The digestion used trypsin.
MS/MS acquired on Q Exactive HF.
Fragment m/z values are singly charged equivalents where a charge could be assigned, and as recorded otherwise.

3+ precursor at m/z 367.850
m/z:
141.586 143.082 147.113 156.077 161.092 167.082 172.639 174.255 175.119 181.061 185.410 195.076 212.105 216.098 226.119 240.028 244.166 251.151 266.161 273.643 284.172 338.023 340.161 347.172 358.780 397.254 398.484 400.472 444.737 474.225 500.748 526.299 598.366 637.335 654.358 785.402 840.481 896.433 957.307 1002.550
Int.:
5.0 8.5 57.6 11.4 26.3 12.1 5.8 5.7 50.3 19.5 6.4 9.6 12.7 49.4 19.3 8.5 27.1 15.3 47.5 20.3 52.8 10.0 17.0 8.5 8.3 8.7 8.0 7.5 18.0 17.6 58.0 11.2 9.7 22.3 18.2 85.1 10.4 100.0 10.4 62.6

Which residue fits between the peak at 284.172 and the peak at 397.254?
Gap 113.082: leucine or isoleucine (L/I), residue mass 113.084.

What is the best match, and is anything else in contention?
TSQMQELHK
Chance of being right: 99%

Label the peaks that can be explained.
147.11 -> y1+ | 284.17 -> y2+ | 397.25 -> y3+ | 526.30 -> y4+ | 654.36 -> y5+ | 785.40 -> y6+ | 500.75 -> y8++ | 266.16 -> y2-H2O+ | 637.34 -> y5-NH3+ | 896.43 -> y7-NH3+ | 161.09 -> a2+ | 216.10 -> internal SQ | 251.15 -> internal LH

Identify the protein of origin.
U4/U6 small nuclear ribonucleoprotein Prp4 (Prpf4, Q9DAW6), residues 207 to 215.

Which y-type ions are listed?
y1, y2, y3, y4, y5, y6 and y8.

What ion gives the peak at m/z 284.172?
The peak at m/z 284.172 is assigned to y2+, which represents the last 2 residues (HK), charge 1+.